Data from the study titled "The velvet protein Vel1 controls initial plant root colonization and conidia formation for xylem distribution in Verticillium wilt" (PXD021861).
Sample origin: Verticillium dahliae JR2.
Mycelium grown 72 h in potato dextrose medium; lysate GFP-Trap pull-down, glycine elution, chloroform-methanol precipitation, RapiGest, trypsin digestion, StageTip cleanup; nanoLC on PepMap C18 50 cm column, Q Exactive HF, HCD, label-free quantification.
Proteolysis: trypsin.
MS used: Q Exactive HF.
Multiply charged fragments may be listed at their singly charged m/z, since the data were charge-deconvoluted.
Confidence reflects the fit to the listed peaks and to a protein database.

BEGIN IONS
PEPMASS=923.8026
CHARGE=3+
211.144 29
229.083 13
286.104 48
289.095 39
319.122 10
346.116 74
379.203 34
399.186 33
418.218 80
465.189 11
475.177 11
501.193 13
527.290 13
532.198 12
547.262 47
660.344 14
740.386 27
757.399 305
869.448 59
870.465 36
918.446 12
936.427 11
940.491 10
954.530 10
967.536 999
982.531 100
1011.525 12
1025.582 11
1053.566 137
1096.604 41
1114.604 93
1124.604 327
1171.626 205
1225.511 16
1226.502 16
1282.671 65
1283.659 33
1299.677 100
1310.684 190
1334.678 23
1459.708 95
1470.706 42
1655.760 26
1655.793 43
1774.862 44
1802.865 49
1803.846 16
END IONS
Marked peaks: 418.218 [y3 +GWR] | 547.262 [y4 +E] | 660.344 [y5 +I] | 757.399 [y6 +P] | 379.203 [y6 2+] | 967.536 [y8 +PL] | 1114.604 [y9 +F] | 1171.626 [y10 +G] | 1299.677 [y11 +Q] | 1459.708 [y12 +C(+57.02)] | 869.448 [b7] | 982.531 [b8 +I] | 1053.566 [b9 +A] | 527.290 [b9 2+] | 1124.604 [b10 +A] | 1310.684 [b11 +W] | 1470.706 [b12 +C(+57.02)] | 1655.793 [b14 +QG] | 1802.865 [b15 +F] | 954.530 [a8] | 1096.604 [a10] | 1774.862 [a15] | 211.144 [internal PL] | 289.095 [internal C(+57.02)Q] | 346.116 [internal C(+57.02)QG] | 475.177 [internal WC(+57.02)Q] | 532.198 [internal WC(+57.02)QG]
Peptide matches:
  INDLRQEIAAWC(+57.02)QGFPLPIEGWR (confidence 99%)
Calculated mass: 2768.3857 Da
Precursor mass error: +0.1 ppm
Matched intensity: 88%
Bond coverage: 13 of 22
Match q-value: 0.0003
From protein: Serine hydroxymethyltransferase (BJF96_g4155, A0A2J8F664)